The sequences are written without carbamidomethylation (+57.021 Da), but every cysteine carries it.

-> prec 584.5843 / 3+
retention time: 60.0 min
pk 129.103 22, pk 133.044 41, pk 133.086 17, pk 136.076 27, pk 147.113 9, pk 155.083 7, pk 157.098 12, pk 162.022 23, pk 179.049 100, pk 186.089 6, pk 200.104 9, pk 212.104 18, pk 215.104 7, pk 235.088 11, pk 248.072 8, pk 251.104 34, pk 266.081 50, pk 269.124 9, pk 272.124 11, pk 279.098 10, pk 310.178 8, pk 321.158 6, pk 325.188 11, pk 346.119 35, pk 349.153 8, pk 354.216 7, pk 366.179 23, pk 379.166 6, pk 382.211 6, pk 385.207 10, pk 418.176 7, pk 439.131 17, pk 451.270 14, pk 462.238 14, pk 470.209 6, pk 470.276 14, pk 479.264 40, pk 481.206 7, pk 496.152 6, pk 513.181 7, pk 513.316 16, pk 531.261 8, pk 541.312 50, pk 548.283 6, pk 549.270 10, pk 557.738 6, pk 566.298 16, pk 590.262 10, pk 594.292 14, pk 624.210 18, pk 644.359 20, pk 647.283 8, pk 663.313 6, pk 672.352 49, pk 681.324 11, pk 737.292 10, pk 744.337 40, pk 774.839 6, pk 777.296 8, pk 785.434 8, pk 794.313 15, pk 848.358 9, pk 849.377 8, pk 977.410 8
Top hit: DYCGQLGVDPGPNLSC
Chance of being right: 0.99
Chemical formula: C72H110N20O27S2; Calculated mass: 1750.7291 Da; Precursor error: +1.1 ppm; Matched intensity: 54%; Bonds covered: 12 of 15; Observed mass: 1750.731 Da; Order not shown by the fragments: D1-Y2, V8-D9, P12-N13
Annotated peaks: C(cam) immonium at 133.044, Y immonium at 136.076, y1 at 179.049, y2-H2O at 248.072, a2 at 251.104, y2 at 266.081, int(GPN) at 269.124, int(GVD) at 272.124, b2 at 279.098, int(PNL) at 325.188, int(CGQ) at 346.119, int(PGPN) at 366.179, y3 at 379.166, int(GPNL) at 382.211, int(LGVD) at 385.207, b3 at 439.131, int(PGPNL) at 479.264, b4 at 496.152, int(PGPNLS) at 566.298, y5 at 590.262, b5 at 624.210, y6 at 647.283, b6 at 737.292, y7 at 744.337, b7-NH3 at 777.296, b7 at 794.313
Another precursor seems to contribute: REIAAMLAQFSHESGSFCYK (4+), giving y1 at 147.113, y2 at 310.178, y3 at 470.209, b4 at 470.276, b5 at 541.312, b6 at 672.352, b7 at 785.434, y7 at 848.358, y8 at 977.410

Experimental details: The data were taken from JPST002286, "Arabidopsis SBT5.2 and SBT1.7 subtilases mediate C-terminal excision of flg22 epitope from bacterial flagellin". Apoplastic fluid or o-chlorophenol-extracted culture medium proteins (or gel pieces) reduced with TCEP, alkylated, Lys-C/trypsin digested, C18 desalted; flagellin digests extracted without trypsin. Nano-LC C18, Q Exactive DDA, HCD top10. The sample: organism: Arabidopsis thaliana; strain: Columbia; material: submerged culture medium; genotype: wild type; medium: B5 liquid medium with 1% sucrose; extract: Lys-C/trypsin digest. Proteins were digested with trypsin. Which instrument and fragmentation? Q Exactive and HCD.